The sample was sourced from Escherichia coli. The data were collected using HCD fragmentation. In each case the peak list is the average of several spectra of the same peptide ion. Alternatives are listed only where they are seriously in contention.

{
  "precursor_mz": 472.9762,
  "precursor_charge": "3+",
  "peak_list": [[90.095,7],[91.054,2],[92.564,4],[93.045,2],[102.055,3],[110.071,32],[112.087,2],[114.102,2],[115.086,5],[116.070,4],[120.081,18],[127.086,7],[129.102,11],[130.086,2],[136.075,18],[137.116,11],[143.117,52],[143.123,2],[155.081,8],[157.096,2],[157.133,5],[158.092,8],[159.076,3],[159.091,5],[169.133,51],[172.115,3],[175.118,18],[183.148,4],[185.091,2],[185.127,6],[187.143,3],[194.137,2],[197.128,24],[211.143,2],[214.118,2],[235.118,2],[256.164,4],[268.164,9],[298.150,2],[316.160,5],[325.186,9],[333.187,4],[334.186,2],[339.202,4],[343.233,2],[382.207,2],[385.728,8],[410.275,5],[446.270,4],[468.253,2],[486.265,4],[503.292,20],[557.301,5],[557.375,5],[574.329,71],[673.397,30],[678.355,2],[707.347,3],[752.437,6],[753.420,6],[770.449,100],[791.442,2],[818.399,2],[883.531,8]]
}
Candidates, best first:
#1 VKK(+8.01)AVIPVAGLGTR (99%)
Taxon: Escherichia coli
Order taken from the database: V1-V5, G12-T13
Labelled peaks: y8 at 770.449; y6 at 574.329; internal-PV-CO at 169.133; y7 at 673.397; internal-PV at 197.128; y5 at 503.292; y1 at 175.118; internal-PVA at 268.164; internal-PVAG at 325.186; y8(2+) at 385.728; y1-NH3 at 158.092; y9 at 883.531; y8-NH3 at 753.420; y8-H2O at 752.437; y3-NH3 at 316.160; y6-NH3 at 557.301; y4 at 446.270; y3 at 333.187; y5-NH3 at 486.265; internal-GT at 159.076; imm(R-NH3) at 112.087; b2-NH3 at 211.143